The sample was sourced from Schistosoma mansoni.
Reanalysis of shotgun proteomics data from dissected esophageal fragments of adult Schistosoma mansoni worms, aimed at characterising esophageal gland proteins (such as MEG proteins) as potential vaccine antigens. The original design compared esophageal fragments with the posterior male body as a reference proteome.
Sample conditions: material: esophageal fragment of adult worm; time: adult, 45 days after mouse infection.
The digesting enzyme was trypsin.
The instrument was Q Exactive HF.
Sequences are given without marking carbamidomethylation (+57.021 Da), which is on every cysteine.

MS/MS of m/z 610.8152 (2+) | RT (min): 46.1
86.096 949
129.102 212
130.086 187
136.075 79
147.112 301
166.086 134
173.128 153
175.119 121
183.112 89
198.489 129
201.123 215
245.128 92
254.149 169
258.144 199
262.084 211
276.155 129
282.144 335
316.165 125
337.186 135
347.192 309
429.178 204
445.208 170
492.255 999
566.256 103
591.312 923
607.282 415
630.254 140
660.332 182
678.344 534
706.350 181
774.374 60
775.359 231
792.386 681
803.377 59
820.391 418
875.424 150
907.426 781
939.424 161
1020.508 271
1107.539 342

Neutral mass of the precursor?
1219.616 Da, i.e. (m/z − 1.00728) × 2.

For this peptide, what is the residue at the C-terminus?
The residue is arginine (R).

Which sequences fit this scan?
LSLSNVDGPYR
How sure: secure, 99%

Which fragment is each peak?
175.119 y1, 492.255 y4, 607.282 y5, 706.350 y6, 820.391 y7, 907.426 y8, 1020.508 y9, 1107.539 y10, 201.123 b2, 445.208 y8-H2O²⁺, 183.112 b2-H2O, 173.128 a2, 86.096 imm L/I, 136.075 imm Y

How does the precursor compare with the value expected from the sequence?
Theoretical m/z 610.8171; mass error -3.2 ppm.

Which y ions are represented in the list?
y1, y4, y5, y6, y7, y8, y9 and y10.

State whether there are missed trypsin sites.
No missed sites.

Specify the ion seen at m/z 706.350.
The annotation at m/z 706.350 is y6, which stands for the last 6 residues (VDGPYR), charge 1+.